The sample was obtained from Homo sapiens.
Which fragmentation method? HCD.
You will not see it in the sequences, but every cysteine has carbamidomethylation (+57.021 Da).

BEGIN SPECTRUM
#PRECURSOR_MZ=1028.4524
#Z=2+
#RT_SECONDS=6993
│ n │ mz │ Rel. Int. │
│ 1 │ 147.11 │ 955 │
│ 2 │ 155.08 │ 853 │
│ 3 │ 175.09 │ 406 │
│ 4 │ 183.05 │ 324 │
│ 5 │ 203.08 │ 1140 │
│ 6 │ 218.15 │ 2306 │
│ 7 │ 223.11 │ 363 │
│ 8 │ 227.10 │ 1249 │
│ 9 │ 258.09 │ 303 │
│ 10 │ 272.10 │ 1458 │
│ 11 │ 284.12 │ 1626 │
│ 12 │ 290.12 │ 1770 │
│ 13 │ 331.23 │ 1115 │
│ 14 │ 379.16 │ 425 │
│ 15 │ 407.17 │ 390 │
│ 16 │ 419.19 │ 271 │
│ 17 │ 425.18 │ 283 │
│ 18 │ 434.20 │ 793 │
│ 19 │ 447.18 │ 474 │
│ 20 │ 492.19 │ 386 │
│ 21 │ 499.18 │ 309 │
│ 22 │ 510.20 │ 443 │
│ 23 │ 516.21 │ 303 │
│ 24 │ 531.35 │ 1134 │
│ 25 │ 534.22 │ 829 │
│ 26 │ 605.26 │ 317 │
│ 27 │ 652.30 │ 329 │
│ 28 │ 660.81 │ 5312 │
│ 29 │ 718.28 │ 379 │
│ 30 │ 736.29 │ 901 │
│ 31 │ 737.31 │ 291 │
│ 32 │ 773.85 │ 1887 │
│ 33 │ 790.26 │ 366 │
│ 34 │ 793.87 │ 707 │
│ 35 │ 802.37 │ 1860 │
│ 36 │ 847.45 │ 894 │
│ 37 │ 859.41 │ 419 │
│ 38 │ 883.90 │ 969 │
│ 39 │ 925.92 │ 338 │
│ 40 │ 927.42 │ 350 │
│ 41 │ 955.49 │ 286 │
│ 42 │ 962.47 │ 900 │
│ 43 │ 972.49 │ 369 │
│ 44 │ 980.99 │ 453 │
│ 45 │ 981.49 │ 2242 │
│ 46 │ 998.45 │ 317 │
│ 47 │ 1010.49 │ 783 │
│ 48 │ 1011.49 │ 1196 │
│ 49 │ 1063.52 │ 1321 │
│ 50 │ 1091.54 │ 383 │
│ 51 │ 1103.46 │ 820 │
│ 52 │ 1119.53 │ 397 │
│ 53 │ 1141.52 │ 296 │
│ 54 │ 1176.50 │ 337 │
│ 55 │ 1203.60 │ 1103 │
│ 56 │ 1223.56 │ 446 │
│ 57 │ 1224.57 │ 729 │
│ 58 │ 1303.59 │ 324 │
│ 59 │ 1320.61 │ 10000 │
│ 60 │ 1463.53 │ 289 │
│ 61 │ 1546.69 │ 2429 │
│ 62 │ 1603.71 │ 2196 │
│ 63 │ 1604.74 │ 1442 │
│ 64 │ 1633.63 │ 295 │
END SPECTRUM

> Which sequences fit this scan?
MASYGPEPCTDNSDSLIAK [secure]

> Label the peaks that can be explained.
mz,ion
1320.61,y(12)
660.81,y(12)++
1546.69,y(14)
218.15,y(2)
1603.71,y(15)
773.85,y(14)++
802.37,y(15)++
290.12,b(3)
284.12,internal GPE
272.10,b(3)-H2O
1063.52,y(10)
227.10,internal PE
203.08,b(2)
531.35,y(5)
331.23,y(3)
883.90,y(16)++
147.11,y(1)
736.29,b(7)
962.47,y(9)
847.45,y(8)
155.08,internal GP
447.18,internal YGPE
1223.56,y(11)
510.20,b(5)
379.16,internal ASYG
175.09,a(2)
492.19,b(5)-H2O
718.28,b(7)-H2O
927.42,y(17)++
652.30,y(12)-NH3++
1303.59,y(12)-NH3
258.09,internal PC

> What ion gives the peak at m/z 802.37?
The peak at m/z 802.37 is y(15)++: the last 15 residues (GPEPCTDNSDSLIAK), charge 2+.